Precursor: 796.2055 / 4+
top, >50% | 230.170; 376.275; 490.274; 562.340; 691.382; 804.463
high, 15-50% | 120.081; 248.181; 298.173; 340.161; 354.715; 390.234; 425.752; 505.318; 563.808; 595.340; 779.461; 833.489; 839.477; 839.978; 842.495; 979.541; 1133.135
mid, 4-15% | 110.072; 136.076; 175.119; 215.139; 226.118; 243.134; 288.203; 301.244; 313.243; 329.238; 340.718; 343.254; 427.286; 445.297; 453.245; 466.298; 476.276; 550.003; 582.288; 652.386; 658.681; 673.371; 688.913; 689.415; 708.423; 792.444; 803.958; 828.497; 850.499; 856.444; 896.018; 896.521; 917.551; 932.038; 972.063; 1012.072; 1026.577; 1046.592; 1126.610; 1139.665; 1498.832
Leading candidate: [TMT6plex]-VHELAAEFISK[TMT6plex]PQNLEILEGEK[TMT6plex] (prob. 99%)
Modifications: a TMT 6/10/11-plex tag on the N-terminus, a TMT 6/10/11-plex tag on K11 and a TMT 6/10/11-plex tag on K22 | Chemical formula: C136[13C]12H240N31[15N]3O42 | Error: -2.3 ppm | Cleavages seen: 18 of 21 | Protein: Titin (TTN, A0A5F5PKC5) | Residues: 13437-13458 | Protein's organism: Equus caballus | Residues the ladder does not order: S10-K11, P12-N14
Matched peaks: 110.07 imm. H, 120.08 imm. F, 215.14 internal EL-CO, 226.12 internal PQ, 230.17 whole tag, 243.13 internal EL, 298.17 b3++, 301.24 a1, 329.24 b1, 340.16 internal PQN, 354.72 b4++, 376.28 y1, 390.23 b5++, 425.75 b6++, 427.29 internal SK[TMT6plex]-H2O, 445.30 internal SK[TMT6plex], 453.25 internal PQNL, 466.30 b2, 490.27 b7++, 505.32 y2, 562.34 y3, 563.81 b8++, 582.29 internal PQNLE, 595.34 b3, 673.37 y4-H2O, 691.38 y4, 708.42 b4, 779.46 b5, 804.46 y5, 833.49 b11-H2O++, 842.50 b11++, 850.50 b6, 917.55 y6, 972.06 y13++, 979.54 b7, 1012.07 b14++, 1046.59 y7, 1126.61 b8, 1133.14 b16++, 1498.83 y11

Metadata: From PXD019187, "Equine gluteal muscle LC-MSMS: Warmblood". The sample was taken from Equus caballus. The sample: strain: Warmblood; material: gluteus medius muscle; mixed groups: myofibrillar myopathy and control horses in one TMT10 set; extract: RIPA buffer protein extract, tryptic peptides. Digestion protease: trypsin. Data acquired on Q Exactive HF.